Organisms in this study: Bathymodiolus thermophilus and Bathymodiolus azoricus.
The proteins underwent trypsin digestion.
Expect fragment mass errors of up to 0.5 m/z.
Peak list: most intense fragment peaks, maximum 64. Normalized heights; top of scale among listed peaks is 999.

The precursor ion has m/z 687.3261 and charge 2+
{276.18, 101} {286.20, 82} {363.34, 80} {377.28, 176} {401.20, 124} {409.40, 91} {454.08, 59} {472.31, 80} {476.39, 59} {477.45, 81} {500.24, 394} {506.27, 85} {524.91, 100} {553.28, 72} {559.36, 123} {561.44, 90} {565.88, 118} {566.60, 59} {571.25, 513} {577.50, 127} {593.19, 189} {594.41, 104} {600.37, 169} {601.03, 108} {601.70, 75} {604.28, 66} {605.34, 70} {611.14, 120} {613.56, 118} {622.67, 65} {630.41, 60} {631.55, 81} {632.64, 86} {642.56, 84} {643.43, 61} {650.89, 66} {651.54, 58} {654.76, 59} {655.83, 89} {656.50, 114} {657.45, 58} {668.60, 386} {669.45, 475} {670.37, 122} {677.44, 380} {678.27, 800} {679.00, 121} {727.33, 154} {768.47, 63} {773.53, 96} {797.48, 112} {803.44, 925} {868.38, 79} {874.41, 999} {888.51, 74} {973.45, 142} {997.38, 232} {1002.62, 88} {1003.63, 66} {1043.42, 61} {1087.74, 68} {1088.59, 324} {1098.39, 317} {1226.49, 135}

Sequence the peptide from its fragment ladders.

The precursor at m/z 687.3261 with charge 2+ has a neutral mass of 1372.638 Da.

Starting from water plus a proton (19.018), the y series reads from the C-terminus:
y2 276.18: +257.16 = possibly A + W, or E + K/Q, or R + T
y3 377.28: +101.10 = T
y4 506.27: +128.99 = E
y5 577.50: +71.23 = A
y7 803.44: +225.94 = possibly E + P, or L/I + L/I
y8 874.41: +70.97 = A
y9 973.45: +99.04 = V
y10 1088.59: +115.14 = D
Last y ion to MH+: 285.05 = possibly E + R, or V + W

The b series is read from the N-terminus and starts from a proton (1.007):
b? 286.20: +285.19 = possibly E + R, or V + W
b? 401.20: +115.00 = D
b? 500.24: +99.04 = V
b? 571.25: +71.01 = A
b? 797.48: +226.23 = possibly E + P, or L/I + L/I
b? 868.38: +70.90 = A
b? 997.38: +129.00 = E
b? 1098.39: +101.01 = T
b? 1226.49: +128.10 = K/Q
From the last b ion to the whole peptide (MH+ - H2O): 129.14 = E

The steps fix [285.19 Da]DVA[226.23 Da]AET(K/Q)E, where a mass stands for residues that they leave open.

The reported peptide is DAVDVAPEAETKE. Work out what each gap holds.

- DAV: calculated 285.132, observed 285.19
- PE: calculated 226.095, observed 226.23
Total: 1372.636 Da calculated, 1372.638 Da from the precursor.

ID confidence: secure
Fragment annotation:
* 874.41 = y8
* 803.44 = y7
* 678.27 = prec-H2O++
* 571.25 = b6
* 500.24 = b5
* 1088.59 = y10
* 1098.39 = b11
* 997.38 = b10
* 377.28 = y3
* 973.45 = y9
* 1226.49 = b12
* 577.50 = y5
* 401.20 = b4
* 559.36 = y5-H2O
* 797.48 = b8
* 276.18 = y2
* 506.27 = y4
* 286.20 = b3
* 472.31 = a5
* 868.38 = b9
* 553.28 = b6-H2O